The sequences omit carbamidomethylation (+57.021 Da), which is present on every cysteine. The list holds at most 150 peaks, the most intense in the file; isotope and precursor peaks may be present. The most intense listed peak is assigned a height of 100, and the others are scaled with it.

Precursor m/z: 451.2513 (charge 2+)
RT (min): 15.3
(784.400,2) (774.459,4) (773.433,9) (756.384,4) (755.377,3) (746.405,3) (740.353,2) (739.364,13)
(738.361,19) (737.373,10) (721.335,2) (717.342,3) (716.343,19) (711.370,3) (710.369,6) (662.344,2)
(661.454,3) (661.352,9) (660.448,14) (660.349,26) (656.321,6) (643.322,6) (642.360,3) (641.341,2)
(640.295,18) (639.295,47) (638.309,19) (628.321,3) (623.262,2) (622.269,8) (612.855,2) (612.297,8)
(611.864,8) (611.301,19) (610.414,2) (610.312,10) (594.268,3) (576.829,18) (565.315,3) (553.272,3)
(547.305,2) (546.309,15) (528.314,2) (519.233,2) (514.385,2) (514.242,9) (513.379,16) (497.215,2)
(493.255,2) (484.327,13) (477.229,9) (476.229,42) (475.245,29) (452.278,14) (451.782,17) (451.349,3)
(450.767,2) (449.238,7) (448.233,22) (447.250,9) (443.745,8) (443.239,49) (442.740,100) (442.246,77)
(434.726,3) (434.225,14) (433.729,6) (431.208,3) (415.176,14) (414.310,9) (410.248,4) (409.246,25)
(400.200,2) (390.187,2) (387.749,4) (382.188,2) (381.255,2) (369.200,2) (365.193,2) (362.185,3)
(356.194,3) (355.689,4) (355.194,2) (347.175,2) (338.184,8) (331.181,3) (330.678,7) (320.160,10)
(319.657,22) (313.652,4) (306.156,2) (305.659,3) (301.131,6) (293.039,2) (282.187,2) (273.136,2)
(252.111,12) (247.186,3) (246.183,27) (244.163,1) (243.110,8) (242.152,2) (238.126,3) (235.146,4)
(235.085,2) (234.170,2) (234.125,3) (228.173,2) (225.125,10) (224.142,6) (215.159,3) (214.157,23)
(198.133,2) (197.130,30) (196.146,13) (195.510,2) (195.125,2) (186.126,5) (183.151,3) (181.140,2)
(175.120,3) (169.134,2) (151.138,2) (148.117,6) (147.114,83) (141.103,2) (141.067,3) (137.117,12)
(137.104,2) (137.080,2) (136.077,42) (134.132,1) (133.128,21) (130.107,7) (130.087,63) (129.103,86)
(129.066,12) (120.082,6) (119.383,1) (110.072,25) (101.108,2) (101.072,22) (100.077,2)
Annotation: 147.114 y_1+ +K, 246.183 y_2+ +V, 409.246 y_3+ +Y, 546.309 y_4+ +H, 660.349 y_5+ +N, 330.678 y_5++, 773.433 y_6+ +L, 242.152 b_2+ +QL, 493.255 b_4+ +NH, 656.321 b_5+ +Y, 755.377 b_6+ +V, 129.103 y_1-H2O+, 130.087 y_1-NH3+, 228.173 y_2-H2O+, 643.322 y_5-NH3+, 224.142 b_2-H2O+, 225.125 b_2-NH3+, 338.184 b_3-H2O+, 475.245 b_4-H2O+, 476.229 b_4-NH3+, 238.126 b_4-H2O++, 638.309 b_5-H2O+, 639.295 b_5-NH3+, 319.657 b_5-H2O++, 737.373 b_6-H2O+, 738.361 b_6-NH3+, 101.072 a_1+, 214.157 a_2+, 628.321 a_5+, 442.246 parent-H2O++, 442.740 parent-NH3++, 252.111 internal NH, 273.136 internal HY-CO, 301.131 internal HY, 365.193 internal LNH, 400.200 internal HYV, 415.176 internal NHY, 514.242 internal NHYV, 101.108 K immonium, 110.072 H immonium, 136.077 Y immonium, 130.107 y_1-H2O+ iso1, 137.080 Y immonium iso1, 148.117 y_1+ iso1, 215.159 a_2+ iso1, 247.186 y_2+ iso1, 320.160 b_5-H2O++ iso1, 331.181 y_5++ iso1, 410.248 y_3+ iso1, 443.239 parent-NH3++ iso1, 443.745 parent-NH3++ iso2, 477.229 b_4-NH3+ iso1, 640.295 b_5-NH3+ iso1, 661.352 y_5+ iso1, 739.364 b_6-NH3+ iso1
Interpretation: QLNHYVK [0.99]
Modified residues: none
Monoisotopic mass: 900.4818 Da
Mass error: +7.0 ppm
Cleavages seen: 6 of 6
Protein: E3 SUMO-protein ligase NSE2 (NSMCE2, Q96MF7)
Species: Homo sapiens

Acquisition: Sample organism: Homo sapiens. Conditions of this sample: extract: whole proteome; method: triplex SILAC (light/medium/heavy), basic reversed-phase fractionation, Q Exactive; silac mix: light DMSO, medium lenalidomide 1 uM, heavy lenalidomide 10 uM; fraction: 18. Enzyme: trypsin. MS/MS fragmentation: HCD.